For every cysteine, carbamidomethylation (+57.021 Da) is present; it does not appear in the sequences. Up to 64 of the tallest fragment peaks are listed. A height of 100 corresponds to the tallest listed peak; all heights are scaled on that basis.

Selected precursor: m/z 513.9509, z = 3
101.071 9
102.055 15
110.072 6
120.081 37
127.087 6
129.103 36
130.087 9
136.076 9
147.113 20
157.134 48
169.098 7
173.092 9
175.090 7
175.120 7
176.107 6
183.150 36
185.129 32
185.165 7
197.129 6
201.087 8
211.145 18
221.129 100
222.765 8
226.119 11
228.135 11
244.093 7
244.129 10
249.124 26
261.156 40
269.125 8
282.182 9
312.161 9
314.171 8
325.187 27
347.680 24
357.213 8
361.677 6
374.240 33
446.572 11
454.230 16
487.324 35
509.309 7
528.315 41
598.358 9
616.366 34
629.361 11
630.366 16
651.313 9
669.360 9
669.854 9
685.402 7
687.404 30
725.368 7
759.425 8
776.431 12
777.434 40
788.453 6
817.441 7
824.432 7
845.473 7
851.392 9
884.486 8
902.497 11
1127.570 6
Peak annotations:
m/z 102.055: immonium E
m/z 129.103: y1-18
m/z 130.087: y1-17
m/z 147.113: y1
m/z 157.134: a2
m/z 185.129: b2
m/z 244.093: internal EGG
m/z 244.129: y2-17
m/z 261.156: y2
m/z 282.182: b3
m/z 314.171: internal AEL
m/z 325.187: internal PLN
m/z 357.213: y3-17
m/z 374.240: y3
m/z 454.230: internal PLNE
m/z 487.324: y4
m/z 509.309: b5
m/z 598.358: y5-18
m/z 616.366: y5
m/z 669.360: y13-18^2
m/z 669.854: y13-17^2
m/z 687.404: y6
m/z 788.453: y7
m/z 845.473: y8
m/z 884.486: y9-18
m/z 902.497: y9
m/z 1127.570: y11-18
Matches:
1. LAPLNEGGTAELLNK (99%)
Intensity explained: 46% | Cleavages seen: 12 of 14 | From protein: Leucine zipper transcription factor-like protein 1 (LZTFL1, Q9NQ48) | Protein positions: 138-152 | Protein's organism: Homo sapiens | Neutral mass: 1538.831 Da

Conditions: Source organism: Homo sapiens. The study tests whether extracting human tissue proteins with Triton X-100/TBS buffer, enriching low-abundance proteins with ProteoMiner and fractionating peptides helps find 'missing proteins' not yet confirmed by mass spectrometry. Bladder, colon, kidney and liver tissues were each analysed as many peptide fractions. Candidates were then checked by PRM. Conditions of this sample: material: bladder tissue; method: LC-MS/MS, Q Exactive HF. Enzyme used for proteolysis: trypsin. Fragmented by HCD.